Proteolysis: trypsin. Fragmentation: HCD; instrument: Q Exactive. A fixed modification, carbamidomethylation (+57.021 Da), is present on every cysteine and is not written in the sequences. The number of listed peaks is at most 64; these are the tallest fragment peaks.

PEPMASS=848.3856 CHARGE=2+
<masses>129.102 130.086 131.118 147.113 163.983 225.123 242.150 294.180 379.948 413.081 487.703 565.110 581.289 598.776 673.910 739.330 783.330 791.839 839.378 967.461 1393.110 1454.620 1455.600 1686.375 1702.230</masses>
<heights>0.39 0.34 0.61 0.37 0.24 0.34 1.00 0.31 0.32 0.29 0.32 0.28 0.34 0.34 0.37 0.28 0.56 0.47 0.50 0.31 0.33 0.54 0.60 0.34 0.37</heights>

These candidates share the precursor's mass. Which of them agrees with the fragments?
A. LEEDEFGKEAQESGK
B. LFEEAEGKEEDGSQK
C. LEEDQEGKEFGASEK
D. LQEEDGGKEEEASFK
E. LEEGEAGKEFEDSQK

D, i.e. LQEEDGGKEEEASFK.

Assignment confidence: 0.99
Identified fragments: 242.150 b2; 783.330 y14-NH3 2+; 1454.620 y13; 839.378 y7; 791.839 y14 2+; 129.102 y1-H2O; 147.113 y1; 130.086 y1-NH3; 581.289 y5; 598.776 y11 2+; 225.123 b2-NH3; 967.461 y8; 294.180 y2